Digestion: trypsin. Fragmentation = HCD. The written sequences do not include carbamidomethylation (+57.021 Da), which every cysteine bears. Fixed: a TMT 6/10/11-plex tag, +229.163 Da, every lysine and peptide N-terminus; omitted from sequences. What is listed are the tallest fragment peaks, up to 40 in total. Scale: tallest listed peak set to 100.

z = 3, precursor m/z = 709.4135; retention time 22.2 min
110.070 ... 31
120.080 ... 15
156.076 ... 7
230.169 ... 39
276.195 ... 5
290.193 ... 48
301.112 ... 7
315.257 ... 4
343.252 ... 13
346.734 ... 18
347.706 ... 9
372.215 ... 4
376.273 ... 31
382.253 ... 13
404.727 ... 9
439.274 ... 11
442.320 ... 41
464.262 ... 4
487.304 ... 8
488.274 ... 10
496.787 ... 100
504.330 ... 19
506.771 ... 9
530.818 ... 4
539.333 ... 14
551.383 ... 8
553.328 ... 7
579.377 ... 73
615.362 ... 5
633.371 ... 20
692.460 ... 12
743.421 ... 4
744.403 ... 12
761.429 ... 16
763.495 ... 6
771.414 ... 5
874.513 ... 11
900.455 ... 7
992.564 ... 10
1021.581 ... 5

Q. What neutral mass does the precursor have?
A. 2125.219 Da, obtained as 3 × (m/z − 1.00728).

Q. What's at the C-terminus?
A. Lysine, symbol K.

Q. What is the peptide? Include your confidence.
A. {"IVHIANDLFLQEQK": "firm"}

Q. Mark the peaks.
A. {"b7(2+)": 496.787, "b3": 579.377, "b3(2+)": 290.193, "b2": 442.320, "cleaved tag": 230.169, "immonium H": 110.070, "y1": 376.273, "y3": 633.371, "y2": 504.330, "b4(2+)": 346.734, "y4": 761.429, "immonium F": 120.080, "b5(2+)": 382.253, "b1": 343.252, "b4": 692.460, "y4-17": 744.403, "b6(2+)": 439.274, "y5": 874.513, "b7-17(2+)": 488.274, "b7": 992.564, "a3": 551.383, "y2-17": 487.304, "b8(2+)": 553.328, "int AND": 301.112, "b5": 763.495, "y6": 1021.581, "y3-18": 615.362, "a1": 315.257, "y4-18": 743.421, "y4-18(2+)": 372.215}

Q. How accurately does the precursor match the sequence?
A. m/z (calc) = 709.4173; error = -5.4 ppm.

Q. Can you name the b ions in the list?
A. b1, b2, b3, b4, b5, b6, b7 and b8.